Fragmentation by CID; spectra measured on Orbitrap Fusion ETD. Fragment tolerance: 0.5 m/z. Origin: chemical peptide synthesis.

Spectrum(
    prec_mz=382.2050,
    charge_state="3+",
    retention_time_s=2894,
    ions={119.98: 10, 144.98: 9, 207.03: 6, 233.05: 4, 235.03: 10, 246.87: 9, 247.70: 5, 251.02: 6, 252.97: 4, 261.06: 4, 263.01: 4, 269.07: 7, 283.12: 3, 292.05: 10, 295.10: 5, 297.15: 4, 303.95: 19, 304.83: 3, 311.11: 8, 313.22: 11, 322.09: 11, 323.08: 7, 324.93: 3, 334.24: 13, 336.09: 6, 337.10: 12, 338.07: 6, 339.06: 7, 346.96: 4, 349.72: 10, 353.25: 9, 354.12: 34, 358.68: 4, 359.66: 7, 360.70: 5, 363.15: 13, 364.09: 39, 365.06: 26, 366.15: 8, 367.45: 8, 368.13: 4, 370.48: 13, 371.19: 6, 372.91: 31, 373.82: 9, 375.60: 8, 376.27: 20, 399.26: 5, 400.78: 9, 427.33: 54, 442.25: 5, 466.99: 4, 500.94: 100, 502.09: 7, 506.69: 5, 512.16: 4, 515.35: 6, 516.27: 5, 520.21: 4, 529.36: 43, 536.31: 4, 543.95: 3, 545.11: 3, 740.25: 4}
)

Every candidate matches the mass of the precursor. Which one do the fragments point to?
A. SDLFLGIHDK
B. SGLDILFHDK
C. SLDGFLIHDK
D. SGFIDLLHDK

Option D.

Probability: 99%
Interpreted peaks: {"immonium F": 119.98, "b2": 144.98, "b3": 292.05, "y5²⁺": 313.22, "y8³⁺": 334.24, "y9³⁺": 353.25, "p-H2O³⁺": 376.27, "y3": 399.26, "y7²⁺": 427.33, "b8²⁺": 442.25, "y8²⁺": 500.94, "y4": 512.16, "b5": 520.21, "y9²⁺": 529.36, "y6": 740.25}